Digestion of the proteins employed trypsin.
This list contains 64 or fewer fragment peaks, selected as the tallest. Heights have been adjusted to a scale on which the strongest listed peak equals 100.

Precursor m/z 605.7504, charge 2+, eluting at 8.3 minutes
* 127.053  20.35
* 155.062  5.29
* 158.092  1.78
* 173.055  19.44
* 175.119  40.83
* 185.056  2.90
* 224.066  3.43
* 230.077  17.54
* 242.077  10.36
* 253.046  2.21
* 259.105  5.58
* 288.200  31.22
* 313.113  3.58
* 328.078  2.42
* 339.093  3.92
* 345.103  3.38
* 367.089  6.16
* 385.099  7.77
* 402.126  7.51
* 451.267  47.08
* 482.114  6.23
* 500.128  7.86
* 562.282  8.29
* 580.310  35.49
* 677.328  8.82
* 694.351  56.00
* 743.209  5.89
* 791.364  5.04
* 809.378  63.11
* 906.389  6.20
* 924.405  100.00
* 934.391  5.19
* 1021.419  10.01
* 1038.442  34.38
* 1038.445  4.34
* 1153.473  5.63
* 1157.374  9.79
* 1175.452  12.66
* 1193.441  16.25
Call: GN[Deamidated]NDDNEYLR (prob. 0.99)
Molecular formula: C48H71N15O22
Explained intensity: 76%
Bond coverage: 9 of 9
Measured neutral mass: 1209.486 Da
Ion assignments:
158.092  y1-17
173.055  b2
175.119  y1
230.077  N[Deamidated]N internal
259.105  a3
288.200  y2
345.103  N[Deamidated]ND internal
385.099  b4-17
402.126  b4
451.267  y3
500.128  b5-17
580.310  y4
677.328  y5-17
694.351  y5
743.209  b7-17
791.364  y6-18
809.378  y6
906.389  y7-18
924.405  y7
1021.419  y8-17
1038.445  y8
1153.473  y9